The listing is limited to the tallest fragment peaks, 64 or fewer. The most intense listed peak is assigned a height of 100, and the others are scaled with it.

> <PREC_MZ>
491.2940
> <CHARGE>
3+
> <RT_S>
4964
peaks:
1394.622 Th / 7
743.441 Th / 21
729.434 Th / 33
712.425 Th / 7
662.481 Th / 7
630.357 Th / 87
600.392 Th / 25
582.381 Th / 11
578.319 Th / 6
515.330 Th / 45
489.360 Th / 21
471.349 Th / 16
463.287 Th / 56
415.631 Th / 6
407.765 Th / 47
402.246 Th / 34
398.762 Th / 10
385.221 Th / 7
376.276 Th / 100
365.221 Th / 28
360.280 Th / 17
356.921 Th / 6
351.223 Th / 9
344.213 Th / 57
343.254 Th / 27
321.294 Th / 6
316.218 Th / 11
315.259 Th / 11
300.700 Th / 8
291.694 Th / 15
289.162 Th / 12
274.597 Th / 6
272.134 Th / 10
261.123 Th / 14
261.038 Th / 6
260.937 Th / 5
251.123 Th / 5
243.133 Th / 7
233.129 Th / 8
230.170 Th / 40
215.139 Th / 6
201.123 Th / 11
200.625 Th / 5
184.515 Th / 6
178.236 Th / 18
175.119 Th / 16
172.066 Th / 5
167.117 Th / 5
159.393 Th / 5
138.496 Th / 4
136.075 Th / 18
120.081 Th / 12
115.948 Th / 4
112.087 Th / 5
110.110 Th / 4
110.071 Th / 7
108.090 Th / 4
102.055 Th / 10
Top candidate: LK[TMT6plex]EEIDLLNR, probability 99%
Mods: a TMT 6/10/11-plex tag on K2
Precursor mass error: -0.5 ppm
Share of listed intensity explained: 42%
Protein match: Pro-apoptotic WT1 regulator (PAWR, A0ABI7X3Y7)
Protein's organism: Felis catus
Measured neutral mass: 1470.860 Da
Residues the ladder does not order: L1-K2
Fragment ions: 630.357 = y5, 515.330 = y4, 230.170 = tag ion, 402.246 = y3, 729.434 = b4, 365.221 = b4 2+, 600.392 = b3, 743.441 = y6, 175.119 = y1, 471.349 = b2, 291.694 = b3-H2O 2+, 289.162 = y2, 582.381 = b3-H2O, 272.134 = y2-NH3, 102.055 = E immonium, 300.700 = b3 2+, 385.221 = y3-NH3, 112.087 = R-NH3 immonium

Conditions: The sample was sourced from Felis catus. Conditions of this sample: material: kidney medulla. Enzyme: trypsin. Measurements were performed with Orbitrap Fusion Lumos as the instrument.